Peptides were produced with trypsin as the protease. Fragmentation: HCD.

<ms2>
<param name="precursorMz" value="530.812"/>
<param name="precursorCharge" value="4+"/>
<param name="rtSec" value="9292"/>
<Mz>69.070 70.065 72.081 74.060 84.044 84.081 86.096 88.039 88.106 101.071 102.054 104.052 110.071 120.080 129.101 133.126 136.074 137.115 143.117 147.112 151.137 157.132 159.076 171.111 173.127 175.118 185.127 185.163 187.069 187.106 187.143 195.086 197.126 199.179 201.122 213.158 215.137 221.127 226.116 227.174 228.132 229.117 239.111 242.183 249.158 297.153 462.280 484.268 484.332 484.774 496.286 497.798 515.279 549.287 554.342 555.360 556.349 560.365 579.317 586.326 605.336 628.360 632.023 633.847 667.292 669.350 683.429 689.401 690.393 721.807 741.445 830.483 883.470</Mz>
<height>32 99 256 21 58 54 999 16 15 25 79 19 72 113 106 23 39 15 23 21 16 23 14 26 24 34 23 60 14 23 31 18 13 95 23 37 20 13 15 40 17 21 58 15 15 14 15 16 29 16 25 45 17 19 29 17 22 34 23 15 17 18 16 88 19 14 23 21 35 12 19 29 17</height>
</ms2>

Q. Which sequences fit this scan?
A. ILKSLGELGLEHFQAPLVR, probability 0.99

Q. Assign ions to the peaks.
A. 70.065 -> imm. P, 72.081 -> imm. V, 84.044 -> imm. E-H2O, 84.081 -> imm. K-NH3, 86.096 -> imm. L/I, 101.071 -> imm. Q, 102.054 -> imm. E, 110.071 -> imm. H, 120.080 -> imm. F, 143.117 -> internal LG-CO, 159.076 -> internal GE-CO, 171.111 -> internal LG, 173.127 -> internal SL-CO, 175.118 -> y1, 185.163 -> internal LV-CO, 187.069 -> internal GE, 199.179 -> a2, 201.122 -> internal SL, 213.158 -> internal LV, 227.174 -> b2, 242.183 -> internal LK, 297.153 -> internal QAP, 484.268 -> y8++, 484.332 -> y4, 484.774 -> y8++ isotope, 555.360 -> y5, 605.336 -> y10++, 632.023 -> y17+++, 633.847 -> y11++, 683.429 -> y6, 690.393 -> y12++, 741.445 -> b7, 830.483 -> y7, 883.470 -> y16++